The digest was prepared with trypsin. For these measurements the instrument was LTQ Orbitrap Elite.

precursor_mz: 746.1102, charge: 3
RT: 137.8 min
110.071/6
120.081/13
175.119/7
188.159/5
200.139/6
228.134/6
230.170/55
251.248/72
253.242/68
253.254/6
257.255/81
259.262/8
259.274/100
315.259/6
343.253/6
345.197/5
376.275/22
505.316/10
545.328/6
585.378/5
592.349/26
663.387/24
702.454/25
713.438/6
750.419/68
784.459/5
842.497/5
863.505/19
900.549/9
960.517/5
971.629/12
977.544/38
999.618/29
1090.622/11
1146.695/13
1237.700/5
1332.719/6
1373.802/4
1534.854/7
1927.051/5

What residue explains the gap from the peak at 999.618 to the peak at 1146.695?
Subtraction gives 147.077, which matches the residue mass of phenylalanine (F) (147.068).

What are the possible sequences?
1) (tmt)-K(tmt)DPTVFINLSASEK(tmt), confident, 99%

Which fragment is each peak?
| m/z | ion |
|---|---|
| 376.28 | y1 |
| 505.32 | y2 |
| 592.35 | y3 |
| 663.39 | y4 |
| 750.42 | y5 |
| 863.51 | y6 |
| 977.54 | y7 |
| 1090.62 | y8 |
| 1237.70 | y9 |
| 1534.85 | y12 |
| 702.45 | b2 |
| 900.55 | b4 |
| 999.62 | b5 |
| 1146.70 | b6 |
| 1373.80 | b8 |
| 960.52 | y7-NH3 |
| 971.63 | a5 |
| 200.14 | IN-CO internal |
| 228.13 | IN internal |
| 120.08 | Imm-F |
| 230.17 | intact tag |

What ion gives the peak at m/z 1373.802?
At m/z 1373.802: b8, corresponding to the first 8 residues (KDPTVFIN), charge 1+.

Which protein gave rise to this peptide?
Myosin VII (MGAL_10B075869, A0A8B6F9S7), residues 715 to 728.